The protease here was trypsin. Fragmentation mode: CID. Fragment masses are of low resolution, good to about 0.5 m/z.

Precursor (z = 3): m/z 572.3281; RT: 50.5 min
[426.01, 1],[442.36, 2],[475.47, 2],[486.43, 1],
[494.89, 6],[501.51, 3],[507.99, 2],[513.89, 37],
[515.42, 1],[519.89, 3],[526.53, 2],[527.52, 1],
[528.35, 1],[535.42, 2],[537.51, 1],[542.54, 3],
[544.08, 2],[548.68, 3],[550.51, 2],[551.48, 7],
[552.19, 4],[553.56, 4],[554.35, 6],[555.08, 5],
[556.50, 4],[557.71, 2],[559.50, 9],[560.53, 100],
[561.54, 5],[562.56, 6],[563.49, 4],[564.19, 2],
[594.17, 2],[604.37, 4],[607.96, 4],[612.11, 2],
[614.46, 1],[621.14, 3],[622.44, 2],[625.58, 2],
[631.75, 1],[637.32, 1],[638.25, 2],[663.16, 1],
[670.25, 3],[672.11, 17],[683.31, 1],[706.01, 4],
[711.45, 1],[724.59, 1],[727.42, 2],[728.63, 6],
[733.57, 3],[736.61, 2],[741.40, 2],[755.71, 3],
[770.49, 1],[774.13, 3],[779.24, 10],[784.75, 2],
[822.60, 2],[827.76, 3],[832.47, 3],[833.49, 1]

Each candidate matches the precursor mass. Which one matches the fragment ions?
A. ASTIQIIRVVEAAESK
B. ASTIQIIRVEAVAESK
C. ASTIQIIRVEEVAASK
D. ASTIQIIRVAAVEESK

Option C: ASTIQIIRVEEVAASK.

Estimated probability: 99%
Interpreted peaks:
m/z 513.89: y14-H2O+++
m/z 604.37: y6
m/z 672.11: y12++
m/z 779.24: y14++
m/z 832.47: y8
m/z 833.49: y8 isotope